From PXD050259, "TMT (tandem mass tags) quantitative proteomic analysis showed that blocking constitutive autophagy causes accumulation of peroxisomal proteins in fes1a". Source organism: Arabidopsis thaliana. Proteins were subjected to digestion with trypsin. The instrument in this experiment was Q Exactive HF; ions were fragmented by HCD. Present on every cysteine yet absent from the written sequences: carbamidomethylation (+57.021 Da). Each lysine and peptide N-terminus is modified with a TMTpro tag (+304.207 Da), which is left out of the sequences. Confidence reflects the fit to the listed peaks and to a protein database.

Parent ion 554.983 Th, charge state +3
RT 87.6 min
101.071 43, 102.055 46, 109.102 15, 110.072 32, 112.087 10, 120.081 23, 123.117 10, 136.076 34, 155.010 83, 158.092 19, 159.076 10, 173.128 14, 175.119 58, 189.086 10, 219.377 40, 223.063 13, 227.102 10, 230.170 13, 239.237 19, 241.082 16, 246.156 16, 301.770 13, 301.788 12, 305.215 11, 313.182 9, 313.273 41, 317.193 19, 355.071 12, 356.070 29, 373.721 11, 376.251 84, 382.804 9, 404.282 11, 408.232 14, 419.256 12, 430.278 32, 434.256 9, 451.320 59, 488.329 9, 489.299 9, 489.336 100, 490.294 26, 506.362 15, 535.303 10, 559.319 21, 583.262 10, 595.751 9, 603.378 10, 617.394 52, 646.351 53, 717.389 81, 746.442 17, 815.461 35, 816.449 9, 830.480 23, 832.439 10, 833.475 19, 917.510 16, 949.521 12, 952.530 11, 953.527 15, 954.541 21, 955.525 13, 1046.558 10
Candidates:
#1 ALQESLASELAAR, probability 99%
Chemical formula: C65[13C]7H124N18[15N]2O24; Calculated mass: 1661.9273 Da; Share of listed intensity explained: 51%; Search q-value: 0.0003; Precursor neutral mass: 1661.927 Da; Stretches of unproven order: none
Peaks accounted for:
101.071 43 immonium Q, 102.055 46 immonium E, 109.102 15 ?, 110.072 32 ?, 112.087 10 immonium R-NH3, 120.081 23 ?, 123.117 10 ?, 136.076 34 ?, 155.010 83 ?, 158.092 19 y1-NH3, 159.076 10 int. AS, 173.128 14 ?, 175.119 58 y1, 189.086 10 ?, 219.377 40 ?, 223.063 13 ?, 227.102 10 ?, 230.170 13 ?, 239.237 19 ?, 241.082 16 ?, 246.156 16 y2, 301.770 13 ?, 301.788 12 ?, 305.215 11 cleaved tag, 313.182 9 ?, 313.273 41 ?, 317.193 19 y3, 355.071 12 ?, 356.070 29 ?, 373.721 11 ?, 376.251 84 b1, 382.804 9 ?, 404.282 11 ?, 408.232 14 ?, 419.256 12 ?, 430.278 32 y4, 434.256 9 ?, 451.320 59 ?, 488.329 9 ?, 489.299 9 ?, 489.336 100 b2, 490.294 26 ?, 506.362 15 ?, 535.303 10 ?, 559.319 21 y5, 583.262 10 ?, 595.751 9 ?, 603.378 10 ?, 617.394 52 b3, 646.351 53 y6, 717.389 81 y7, 746.442 17 b4, 815.461 35 b5-H2O, 816.449 9 b5-NH3, 830.480 23 y8, 832.439 10 ?, 833.475 19 b5, 917.510 16 y9, 949.521 12 ?, 952.530 11 ?, 953.527 15 ?, 954.541 21 ?, 955.525 13 ?, 1046.558 10 y10